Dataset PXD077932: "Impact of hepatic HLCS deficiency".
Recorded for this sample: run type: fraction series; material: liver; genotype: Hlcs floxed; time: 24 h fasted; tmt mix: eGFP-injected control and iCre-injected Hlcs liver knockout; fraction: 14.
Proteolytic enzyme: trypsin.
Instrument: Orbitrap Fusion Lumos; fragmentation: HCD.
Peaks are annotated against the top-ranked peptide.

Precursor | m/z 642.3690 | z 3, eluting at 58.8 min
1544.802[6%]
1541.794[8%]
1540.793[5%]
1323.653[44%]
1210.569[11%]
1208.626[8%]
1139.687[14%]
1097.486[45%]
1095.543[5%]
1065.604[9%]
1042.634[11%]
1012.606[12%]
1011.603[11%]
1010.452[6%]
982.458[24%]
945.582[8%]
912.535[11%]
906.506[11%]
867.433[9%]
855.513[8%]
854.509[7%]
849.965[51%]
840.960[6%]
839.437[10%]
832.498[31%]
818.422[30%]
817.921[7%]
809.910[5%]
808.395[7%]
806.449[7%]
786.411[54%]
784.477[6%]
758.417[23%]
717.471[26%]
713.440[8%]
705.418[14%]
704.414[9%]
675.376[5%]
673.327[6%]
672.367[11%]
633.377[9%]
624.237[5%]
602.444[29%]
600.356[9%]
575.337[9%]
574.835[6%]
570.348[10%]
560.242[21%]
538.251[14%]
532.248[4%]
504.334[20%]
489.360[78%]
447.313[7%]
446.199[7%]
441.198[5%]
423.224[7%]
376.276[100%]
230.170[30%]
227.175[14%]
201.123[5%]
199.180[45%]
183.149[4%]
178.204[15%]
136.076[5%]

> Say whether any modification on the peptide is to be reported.
Yes. Reportable: a TMT 6/10/11-plex tag on K15.

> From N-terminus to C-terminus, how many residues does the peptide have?
Number of residues: 15.

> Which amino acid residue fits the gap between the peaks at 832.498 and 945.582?
A gap of 113.084 fits leucine or isoleucine (L/I), residue mass 113.084.

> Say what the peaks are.
  376.276 y1+
  489.360 y2+
  602.444 y3+
  717.471 y4+
  832.498 y5+
  945.582 y6+
  1042.634 y7+
  1139.687 y8+
  570.348 y8++
  705.418 y10++
  806.449 y12++
  849.965 y13++
  906.506 y14++
  227.175 b2+
  672.367 b6+
  786.411 b7+
  1208.626 b11+
  1323.653 b12+
  840.960 y13-H2O++
  199.180 a2+
  758.417 a7+
  201.123 internal-LS
  423.224 internal-PPID
  441.198 internal-PIDD
  446.199 internal-SSDR
  538.251 internal-PPIDD
  230.170 cleaved tag

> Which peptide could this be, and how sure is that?
LLSSDRNPPIDDLIK[TMT6plex], probability 99%

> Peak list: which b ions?
b2, b6, b7, b11 and b12.

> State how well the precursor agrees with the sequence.
Calculation gives m/z 642.3684, hence an error of +1.0 ppm.

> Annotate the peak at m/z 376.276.
mz=376.276; ion=y1+; description=the last residue (K), charge 1+